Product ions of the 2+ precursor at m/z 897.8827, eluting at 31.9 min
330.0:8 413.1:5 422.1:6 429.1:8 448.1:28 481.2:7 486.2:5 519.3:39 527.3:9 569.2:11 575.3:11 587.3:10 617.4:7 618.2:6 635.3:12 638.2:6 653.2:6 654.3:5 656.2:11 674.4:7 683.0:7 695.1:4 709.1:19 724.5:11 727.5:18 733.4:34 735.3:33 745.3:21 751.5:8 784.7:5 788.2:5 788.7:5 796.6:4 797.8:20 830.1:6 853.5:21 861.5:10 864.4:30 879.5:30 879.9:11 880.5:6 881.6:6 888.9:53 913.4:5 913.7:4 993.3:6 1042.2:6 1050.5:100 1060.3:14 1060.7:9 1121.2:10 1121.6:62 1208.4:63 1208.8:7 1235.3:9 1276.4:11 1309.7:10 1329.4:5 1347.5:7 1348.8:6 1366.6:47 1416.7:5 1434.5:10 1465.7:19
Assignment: AEEVGTSAGEESEASGER
Match confidence: almost certain, 99%
Theoretical neutral mass: 1793.7551 Da | Intensity explained: 74% | Cleavages seen: 13 of 17 | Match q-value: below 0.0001 | Measured neutral mass: 1793.751 Da | Order not shown by the fragments: A1-E2, S12-E13, G16-R18
Interpreted peaks: 448.1: y4 | 519.3: y5 | 735.3: y7 | 864.4: y8 | 993.3: y9 | 1050.5: y10 | 1121.6: y11 | 1208.4: y12 | 1309.7: y13 | 1366.6: y14 | 1465.7: y15 | 733.4: y15++ | 797.8: y16++ | 330.0: b3 | 429.1: b4 | 486.2: b5 | 587.3: b6 | 674.4: b7 | 745.3: b8 | 1060.3: b11 | 1276.4: b13 | 1347.5: b14 | 1434.5: b15 | 724.5: y15-H2O++ | 853.5: y17-H2O++ | 569.2: b6-H2O | 656.2: b7-H2O | 727.5: b8-H2O | 913.4: b10-H2O | 1416.7: b15-H2O | 888.9: p-H2O++

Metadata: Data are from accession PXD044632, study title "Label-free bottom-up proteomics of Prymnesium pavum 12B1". The sample comes from Prymnesium parvum. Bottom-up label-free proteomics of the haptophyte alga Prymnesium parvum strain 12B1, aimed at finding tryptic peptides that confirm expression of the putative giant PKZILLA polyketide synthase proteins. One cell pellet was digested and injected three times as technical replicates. Sample details: strain: 12B1; material: lyophilized cell pellet; extract: tryptic peptides (urea/SDS lysate). The digesting enzyme was trypsin. The spectra come from Orbitrap Fusion, and fragmentation was by CID. The fragment scans are low resolution (about ±0.5 m/z).